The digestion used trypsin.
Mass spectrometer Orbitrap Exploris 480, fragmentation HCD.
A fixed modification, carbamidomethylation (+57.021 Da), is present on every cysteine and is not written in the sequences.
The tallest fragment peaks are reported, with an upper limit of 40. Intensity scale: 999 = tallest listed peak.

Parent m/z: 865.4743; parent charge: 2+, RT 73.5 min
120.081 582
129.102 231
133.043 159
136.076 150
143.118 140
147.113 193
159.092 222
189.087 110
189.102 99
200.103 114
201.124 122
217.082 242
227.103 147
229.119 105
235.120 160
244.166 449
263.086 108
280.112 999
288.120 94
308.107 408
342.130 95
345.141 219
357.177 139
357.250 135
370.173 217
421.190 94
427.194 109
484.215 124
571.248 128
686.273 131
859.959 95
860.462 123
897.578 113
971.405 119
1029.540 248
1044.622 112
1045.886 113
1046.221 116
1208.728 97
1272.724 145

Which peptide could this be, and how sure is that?
SEAGIDIM(ox)SINLLLPK - confident, 99%

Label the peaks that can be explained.
y2+	244.166
b2+	217.082
y1-H2O+	129.102
b4+	345.141
y1+	147.113
y11+	1272.724
int(AGID)	357.177
y3+	357.250
y8+	897.578
y9+	1044.622
a2+	189.087
y11-CH4SO+	1208.728
b3+	288.120

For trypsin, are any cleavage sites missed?
None.

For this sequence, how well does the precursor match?
A theoretical m/z of 865.4739 puts the error at +0.5 ppm.